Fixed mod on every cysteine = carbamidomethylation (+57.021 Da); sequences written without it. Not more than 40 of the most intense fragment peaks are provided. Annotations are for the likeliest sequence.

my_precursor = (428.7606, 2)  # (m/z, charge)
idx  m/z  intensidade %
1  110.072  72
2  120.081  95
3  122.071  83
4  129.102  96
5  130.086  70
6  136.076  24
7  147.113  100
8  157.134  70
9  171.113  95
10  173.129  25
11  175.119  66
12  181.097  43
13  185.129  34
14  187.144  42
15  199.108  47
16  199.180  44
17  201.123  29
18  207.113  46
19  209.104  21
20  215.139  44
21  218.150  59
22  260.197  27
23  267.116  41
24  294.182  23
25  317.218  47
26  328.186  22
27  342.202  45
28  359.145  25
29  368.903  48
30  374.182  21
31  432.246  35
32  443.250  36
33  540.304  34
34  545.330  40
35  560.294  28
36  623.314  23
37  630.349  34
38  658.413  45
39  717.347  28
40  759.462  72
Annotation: 129.102 = y1-H2O, 130.086 = y1-NH3, 147.113 = y1, 171.113 = a2, 181.097 = b2-H2O, 199.108 = b2, 201.123 = y2-NH3, 218.150 = y2, 294.182 = b3-H2O, 317.218 = y3, 328.186 = internal LDV, 342.202 = internal LLD, 432.246 = y4, 443.250 = internal TLLD, 540.304 = b5, 545.330 = y5, 658.413 = y6, 759.462 = y7
Best hit: PTLLDVAK (confident)
Modifications: none; Molecular formula: C39H69N9O12; Explained intensity: 50%

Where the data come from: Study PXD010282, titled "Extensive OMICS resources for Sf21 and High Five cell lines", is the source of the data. Species in the dataset: Spodoptera frugiperda and Trichoplusia ni. The digesting enzyme was trypsin. The software merged each recognised isotope cluster into one peak at charge 1.